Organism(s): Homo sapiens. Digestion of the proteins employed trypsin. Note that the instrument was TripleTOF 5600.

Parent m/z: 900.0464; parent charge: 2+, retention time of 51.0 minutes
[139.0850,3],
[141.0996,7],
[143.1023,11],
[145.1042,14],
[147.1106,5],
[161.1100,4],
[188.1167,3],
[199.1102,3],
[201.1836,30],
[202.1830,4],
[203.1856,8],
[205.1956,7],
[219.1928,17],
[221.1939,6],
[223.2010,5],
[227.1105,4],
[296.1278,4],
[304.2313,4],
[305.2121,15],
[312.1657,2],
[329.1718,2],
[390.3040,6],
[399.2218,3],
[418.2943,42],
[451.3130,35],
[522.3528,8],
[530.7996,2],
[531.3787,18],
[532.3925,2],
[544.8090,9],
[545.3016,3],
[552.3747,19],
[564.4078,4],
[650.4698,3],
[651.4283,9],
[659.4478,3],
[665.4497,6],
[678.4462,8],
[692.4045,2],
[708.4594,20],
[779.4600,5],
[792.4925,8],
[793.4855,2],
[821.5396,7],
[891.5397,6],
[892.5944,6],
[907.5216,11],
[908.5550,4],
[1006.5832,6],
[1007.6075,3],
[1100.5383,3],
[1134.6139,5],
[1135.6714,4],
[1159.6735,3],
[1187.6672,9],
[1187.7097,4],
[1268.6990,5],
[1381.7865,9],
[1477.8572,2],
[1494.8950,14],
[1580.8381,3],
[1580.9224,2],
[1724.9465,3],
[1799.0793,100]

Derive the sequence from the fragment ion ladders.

The precursor m/z of 900.0464 at charge 2+ translates to a neutral mass of 1798.078 Da.

y series, read from the C-terminus, starting from water plus a proton (19.018):
y1 451.3130: +432.2952 = K(+304.21)
y2 564.4078: +113.0948 = L/I
y3 665.4497: +101.0419 = T
y5 892.5944: +227.1447 = a gap consistent with A + R, or L/I + N, or Q + V
y6 1007.6075: +115.0131 = D
y8 1268.6990: +261.0915 = a gap consistent with F + N, or M(+15.99) + N
y9 1381.7865: +113.0875 = L/I
Gap between the last y ion and the whole peptide (MH+): 417.30 = L/I with the terminal +304.21

b ions in order from the N-terminus, measured from a proton (1.007):
b1 418.2943: +417.2870 = L/I with the terminal +304.21
b2 531.3787: +113.0844 = L/I
b3 678.4462: +147.0675 = F
b4 792.4925: +114.0463 = N
b5 907.5216: +115.0291 = D
b6 1006.5832: +99.0616 = V

Between the cleavages of b 1006.5832 and y 665.4497, by the precursor mass: 128.06 = Q

The assignment is (itraq8)-LLFNDVQTLK(itraq8), and calculation gives its mass as 1798.081 Da. The masses do not tell L from I, so that choice is not read from the ladders.

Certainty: 99%
What each peak is: parent+ at 1799.08, b1+ at 418.29, y1+ at 451.31, b2+ at 531.38, tag ion at 305.21, b5+ at 907.52, y9+ at 1381.79, b4+ at 792.49, b3+ at 678.45, a1+ at 390.30, b6+ at 1006.58, y3+ at 665.45, y5+ at 892.59, parent-NH3++ at 891.54, y8+ at 1268.70, y2+ at 564.41, y6+ at 1007.61